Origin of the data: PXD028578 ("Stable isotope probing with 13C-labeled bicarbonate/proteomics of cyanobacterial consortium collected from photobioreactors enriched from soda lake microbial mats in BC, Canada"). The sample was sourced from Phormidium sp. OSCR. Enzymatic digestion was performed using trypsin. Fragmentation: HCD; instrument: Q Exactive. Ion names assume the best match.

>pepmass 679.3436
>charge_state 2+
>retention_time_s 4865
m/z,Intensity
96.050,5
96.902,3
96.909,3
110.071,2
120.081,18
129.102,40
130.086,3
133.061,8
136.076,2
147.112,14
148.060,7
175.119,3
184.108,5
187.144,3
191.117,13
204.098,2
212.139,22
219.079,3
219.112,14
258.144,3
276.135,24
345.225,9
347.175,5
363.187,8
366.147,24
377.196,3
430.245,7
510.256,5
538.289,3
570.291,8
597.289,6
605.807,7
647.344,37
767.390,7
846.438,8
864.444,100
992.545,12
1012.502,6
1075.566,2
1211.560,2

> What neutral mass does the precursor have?
Applying (m/z − 1.00728) × 2 yields 1356.673 Da.

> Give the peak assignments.
147.112 = y(1)+ +K, 363.187 = y(3)+ +SE, 510.256 = y(4)+ +F, 597.289 = y(5)+ +S, 767.390 = y(7)+ +GL, 864.444 = y(8)+ +P, 992.545 = y(9)+ +K, 570.291 = y(10)++ +M(ox), 605.807 = y(11)++ +A, 219.112 = b(2)+ +FA, 366.147 = b(3)+ +M(ox), 1211.560 = b(11)+, 129.102 = y(1)-H2O+, 130.086 = y(1)-NH3+, 258.144 = y(2)-H2O+, 347.175 = y(6)-NH3++, 846.438 = y(8)-H2O+, 538.289 = y(10)-CH4SO++, 430.245 = b(4)-CH4SO+, 191.117 = a(2)+, 647.344 = parent-CH4SO++, 219.079 = internal AM(ox), 276.135 = internal M(ox)K, 120.081 = immonium F

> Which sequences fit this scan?
FAM(ox)KPGLSFSEK 99%